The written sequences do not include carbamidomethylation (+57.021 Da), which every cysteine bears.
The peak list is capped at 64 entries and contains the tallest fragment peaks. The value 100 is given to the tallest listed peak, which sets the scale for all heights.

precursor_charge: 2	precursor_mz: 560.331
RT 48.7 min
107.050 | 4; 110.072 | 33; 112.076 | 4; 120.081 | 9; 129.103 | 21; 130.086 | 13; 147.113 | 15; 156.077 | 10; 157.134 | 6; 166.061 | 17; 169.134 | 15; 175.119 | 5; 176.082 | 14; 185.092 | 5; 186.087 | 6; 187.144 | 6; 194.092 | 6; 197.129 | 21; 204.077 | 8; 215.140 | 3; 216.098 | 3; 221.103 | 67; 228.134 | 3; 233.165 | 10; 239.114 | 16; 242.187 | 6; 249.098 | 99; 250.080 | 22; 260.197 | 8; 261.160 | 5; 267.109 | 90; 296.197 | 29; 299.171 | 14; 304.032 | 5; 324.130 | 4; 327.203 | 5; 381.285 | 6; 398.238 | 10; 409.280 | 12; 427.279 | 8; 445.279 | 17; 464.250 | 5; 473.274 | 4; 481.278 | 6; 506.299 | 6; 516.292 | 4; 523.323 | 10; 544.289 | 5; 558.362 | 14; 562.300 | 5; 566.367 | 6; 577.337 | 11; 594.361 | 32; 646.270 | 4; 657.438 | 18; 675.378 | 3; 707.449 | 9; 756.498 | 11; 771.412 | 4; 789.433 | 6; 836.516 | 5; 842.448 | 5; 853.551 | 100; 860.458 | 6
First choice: EHPVVINAIK
Conf.: firm
Formula: C51H86N14O14
Monoisotopic mass: 1118.6448 Da
Explained intensity: 69%
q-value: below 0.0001
Interpreted peaks: 110.072 imm H, 129.103 y1-H2O, 130.086 y1-NH3, 147.113 y1, 169.134 internal PV-CO, 186.087 internal NA, 197.129 internal PV, 228.134 internal IN, 239.114 a2, 242.187 y2-H2O, 249.098 b2-H2O, 260.197 y2, 267.109 b2, 296.197 internal PVV, 299.171 internal INA, 327.203 internal VIN, 398.238 internal VINA, 409.280 internal PVVI, 427.279 y8^2+, 445.279 y4, 523.323 internal PVVIN, 544.289 b5-H2O, 558.362 y5, 562.300 b5, 594.361 internal PVVINA, 675.378 b6, 756.498 y7, 771.412 b7-H2O, 789.433 b7, 836.516 y8-NH3, 842.448 b8-H2O, 853.551 y8, 860.458 b8

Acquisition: Derived from Helicobacter cinaedi CCUG 18818 = ATCC BAA-847. Experimental condition: strain: ATCC BAA-847. The proteins were cleaved with trypsin. Instrument = Q Exactive HF.